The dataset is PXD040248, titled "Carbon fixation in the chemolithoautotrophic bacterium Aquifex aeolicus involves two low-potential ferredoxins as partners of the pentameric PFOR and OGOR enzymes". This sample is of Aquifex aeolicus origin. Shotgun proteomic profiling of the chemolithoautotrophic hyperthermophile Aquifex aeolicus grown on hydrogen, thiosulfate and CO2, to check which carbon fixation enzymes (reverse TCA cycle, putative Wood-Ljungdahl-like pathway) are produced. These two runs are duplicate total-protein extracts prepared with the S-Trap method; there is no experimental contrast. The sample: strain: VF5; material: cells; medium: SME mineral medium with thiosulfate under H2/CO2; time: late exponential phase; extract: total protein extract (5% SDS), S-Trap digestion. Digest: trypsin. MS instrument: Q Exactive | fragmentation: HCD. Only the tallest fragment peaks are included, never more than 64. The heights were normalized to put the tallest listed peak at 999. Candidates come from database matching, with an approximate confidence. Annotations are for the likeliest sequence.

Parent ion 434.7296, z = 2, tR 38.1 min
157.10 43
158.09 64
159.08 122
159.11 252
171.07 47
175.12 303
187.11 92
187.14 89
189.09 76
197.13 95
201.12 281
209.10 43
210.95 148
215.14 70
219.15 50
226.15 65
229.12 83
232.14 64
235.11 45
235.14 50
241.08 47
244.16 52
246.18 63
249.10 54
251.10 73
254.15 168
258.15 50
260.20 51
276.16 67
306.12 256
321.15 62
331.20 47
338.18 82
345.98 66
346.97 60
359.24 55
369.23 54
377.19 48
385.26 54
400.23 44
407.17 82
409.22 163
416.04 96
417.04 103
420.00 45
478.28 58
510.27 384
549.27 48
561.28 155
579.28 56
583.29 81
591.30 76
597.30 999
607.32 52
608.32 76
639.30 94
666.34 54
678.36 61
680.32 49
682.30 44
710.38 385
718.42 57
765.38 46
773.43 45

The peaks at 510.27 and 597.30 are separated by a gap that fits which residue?
A residue mass of 87.03, that of serine (S), matches the observed gap of 87.03.

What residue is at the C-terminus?
Arginine, written R.

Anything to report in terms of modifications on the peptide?
None to report.

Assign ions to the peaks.
175.12 = y1 +R; 338.18 = y2 +Y; 409.22 = y3 +A; 510.27 = y4 +T; 597.30 = y5 +S; 710.38 = y6 +L; 159.08 = b2 +GT; 158.09 = y1-NH3; 321.15 = y2-NH3; 579.28 = y5-H2O; 254.15 = b3-H2O; 244.16 = a3; 171.07 = internal-ST-H2O; 187.14 = internal-TL-CO; 189.09 = internal-ST; 197.13 = internal-TL-H2O; 201.12 = internal-LS; 215.14 = internal-TL; 235.11 = internal-AY

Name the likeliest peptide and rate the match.
GTLSTAYR
Confidence: very high